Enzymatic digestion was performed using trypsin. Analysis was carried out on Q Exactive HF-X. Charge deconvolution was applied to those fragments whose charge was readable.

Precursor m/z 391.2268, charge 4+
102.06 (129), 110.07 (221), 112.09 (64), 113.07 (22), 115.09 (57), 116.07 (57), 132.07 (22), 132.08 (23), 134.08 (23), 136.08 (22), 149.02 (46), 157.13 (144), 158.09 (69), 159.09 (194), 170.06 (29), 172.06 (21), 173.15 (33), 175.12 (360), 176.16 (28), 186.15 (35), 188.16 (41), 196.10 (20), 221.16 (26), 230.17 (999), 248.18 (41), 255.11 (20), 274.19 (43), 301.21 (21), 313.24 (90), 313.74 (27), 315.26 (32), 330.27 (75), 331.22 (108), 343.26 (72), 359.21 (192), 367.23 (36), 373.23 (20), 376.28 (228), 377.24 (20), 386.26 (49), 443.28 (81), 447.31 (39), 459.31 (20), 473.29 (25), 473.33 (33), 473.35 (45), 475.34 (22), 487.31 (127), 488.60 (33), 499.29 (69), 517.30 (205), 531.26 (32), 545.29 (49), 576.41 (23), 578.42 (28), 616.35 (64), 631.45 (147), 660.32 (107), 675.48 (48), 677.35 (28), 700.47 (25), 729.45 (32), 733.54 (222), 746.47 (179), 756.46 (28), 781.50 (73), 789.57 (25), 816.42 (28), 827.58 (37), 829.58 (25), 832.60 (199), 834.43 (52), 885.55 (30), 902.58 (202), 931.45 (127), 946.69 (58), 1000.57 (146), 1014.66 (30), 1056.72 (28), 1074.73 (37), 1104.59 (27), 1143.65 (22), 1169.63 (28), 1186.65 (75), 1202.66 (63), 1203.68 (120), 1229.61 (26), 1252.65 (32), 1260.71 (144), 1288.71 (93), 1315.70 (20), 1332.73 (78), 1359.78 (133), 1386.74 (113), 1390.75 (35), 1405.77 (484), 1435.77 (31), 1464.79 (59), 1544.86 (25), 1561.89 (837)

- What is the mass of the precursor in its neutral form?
  Evaluating 4 × (m/z − 1.00728) gives 1560.878 Da.

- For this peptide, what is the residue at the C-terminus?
  Arginine, symbol R.

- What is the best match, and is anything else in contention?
  [TMT6plex]-EWDRDK[TMT6plex]VR
Chance of being right: 0.99

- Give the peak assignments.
  102.06 E immonium | 112.09 R-NH3 immonium | 158.09 y_1-NH3 | 159.09 W immonium | 175.12 y_1 | 230.17 cleaved tag | 274.19 y_2 | 331.22 a_1 | 359.21 b_1 | 443.28 y_5-NH3++ | 517.30 a_2 | 545.29 b_2 | 631.45 y_3 | 660.32 b_3 | 729.45 y_4-NH3 | 746.47 y_4 | 816.42 b_4 | 885.55 y_5-NH3 | 902.58 y_5 | 931.45 b_5 | 1000.57 y_6-NH3 | 1186.65 y_7-NH3 | 1203.68 y_7 | 1260.71 a_6 | 1288.71 b_6 | 1561.89 parent

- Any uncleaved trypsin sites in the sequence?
  The peptide has 2, after R4 and K6.

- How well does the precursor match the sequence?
  m/z (calc) = 391.2267; error = +0.2 ppm.

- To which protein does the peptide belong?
  Apoptotic chromatin condensation inducer in the nucleus (ACIN1, Q9UKV3), residues 1164 to 1171.

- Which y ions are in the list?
  y1, y2, y3, y4, y5 and y7.